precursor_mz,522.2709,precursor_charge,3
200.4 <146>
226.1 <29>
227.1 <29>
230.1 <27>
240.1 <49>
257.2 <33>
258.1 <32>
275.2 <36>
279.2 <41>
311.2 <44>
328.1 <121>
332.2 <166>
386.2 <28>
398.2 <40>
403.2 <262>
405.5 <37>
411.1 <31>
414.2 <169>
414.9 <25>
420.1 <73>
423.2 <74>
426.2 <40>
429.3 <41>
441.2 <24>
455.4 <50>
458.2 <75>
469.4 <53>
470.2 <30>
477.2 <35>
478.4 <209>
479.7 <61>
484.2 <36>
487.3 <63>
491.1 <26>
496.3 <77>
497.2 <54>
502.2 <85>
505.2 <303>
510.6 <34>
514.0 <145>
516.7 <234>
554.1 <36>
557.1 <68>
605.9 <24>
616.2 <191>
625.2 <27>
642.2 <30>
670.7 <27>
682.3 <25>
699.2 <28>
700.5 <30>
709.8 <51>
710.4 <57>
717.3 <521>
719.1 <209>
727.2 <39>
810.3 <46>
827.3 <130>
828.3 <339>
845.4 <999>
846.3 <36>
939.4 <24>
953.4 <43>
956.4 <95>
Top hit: KPEKEPEAVHSADK - 99%
Mods: none
Monoisotopic mass: 1563.7893 Da
Error: +1.0 ppm
Matched intensity: 19%
Bond coverage: 6 of 13
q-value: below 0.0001
Protein: Spore coat protein O (cotO, O31622)
Protein positions: 128-141
Measured neutral mass: 1563.791 Da
Peaks accounted for:
557.1 y5
727.2 y7
953.4 y9
605.9 y11²⁺
719.1 y13²⁺
226.1 b2
505.2 b9²⁺
403.2 y4-NH3
516.7 precursor-H2O³⁺

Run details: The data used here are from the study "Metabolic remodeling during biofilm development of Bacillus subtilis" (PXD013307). The sample was taken from Bacillus subtilis subsp. subtilis NCIB 3610 = ATCC 6051 = DSM 10. Sample details: strain: NCIB 3610; material: pellicle biofilm cells; time: 32 h. Digestion of the proteins employed trypsin. Spectra were acquired by HCD fragmentation. Fragment masses are of low resolution, good to about 0.5 m/z.